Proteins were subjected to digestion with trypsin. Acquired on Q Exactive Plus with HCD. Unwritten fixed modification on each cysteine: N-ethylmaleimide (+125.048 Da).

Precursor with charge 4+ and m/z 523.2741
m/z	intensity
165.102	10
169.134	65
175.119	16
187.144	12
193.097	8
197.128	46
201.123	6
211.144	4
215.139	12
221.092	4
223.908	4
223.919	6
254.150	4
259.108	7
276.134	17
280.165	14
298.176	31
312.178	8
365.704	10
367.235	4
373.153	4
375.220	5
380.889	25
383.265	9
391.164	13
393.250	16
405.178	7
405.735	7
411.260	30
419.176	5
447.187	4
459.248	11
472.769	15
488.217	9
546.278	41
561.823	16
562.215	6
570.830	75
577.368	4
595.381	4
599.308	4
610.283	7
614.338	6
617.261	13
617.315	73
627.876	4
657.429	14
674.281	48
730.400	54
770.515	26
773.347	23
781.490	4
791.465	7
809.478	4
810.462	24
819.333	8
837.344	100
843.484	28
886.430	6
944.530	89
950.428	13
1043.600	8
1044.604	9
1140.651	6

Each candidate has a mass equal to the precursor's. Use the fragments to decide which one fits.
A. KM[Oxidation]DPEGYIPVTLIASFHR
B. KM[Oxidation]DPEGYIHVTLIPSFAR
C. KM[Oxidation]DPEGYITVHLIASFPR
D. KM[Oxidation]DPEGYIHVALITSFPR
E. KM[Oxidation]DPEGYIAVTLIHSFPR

Option A, KM[Oxidation]DPEGYIPVTLIASFHR. How many b and y ions match? 22 for A, 12 for B, 12 for C, 12 for D and 12 for E.

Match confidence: high
Peak labels: y1+ at 175.119, y2+ at 312.178, y3+ at 459.248, y4+ at 546.278, y5+ at 617.315, y6+ at 730.400, y6++ at 365.704, y7+ at 843.484, y8+ at 944.530, y8++ at 472.769, y9+ at 1043.600, y10+ at 1140.651, y10++ at 570.830, y10+++ at 380.889, b2+ at 276.134, b3+ at 391.164, b4+ at 488.217, b5+ at 617.261, b6+ at 674.281, b7+ at 837.344, b7++ at 419.176, b8+ at 950.428, y5-H2O+ at 599.308, y10-H2O++ at 561.823, b2-NH3+ at 259.108, b3-H2O+ at 373.153, b6-CH4SO+ at 610.283, b7-CH4SO+ at 773.347, b7-H2O+ at 819.333, b8-CH4SO+ at 886.430, PV-CO internal at 169.134, TL-CO internal at 187.144, GY-CO internal at 193.097, PV internal at 197.128, VT internal at 201.123, IP internal at 211.144, TL internal at 215.139, GY internal at 221.092, PVT-H2O internal at 280.165, PVT internal at 298.176, IPVT internal at 411.260, PEGY internal at 447.187, PVTLIA internal at 595.381, y9+ M+1 at 1044.604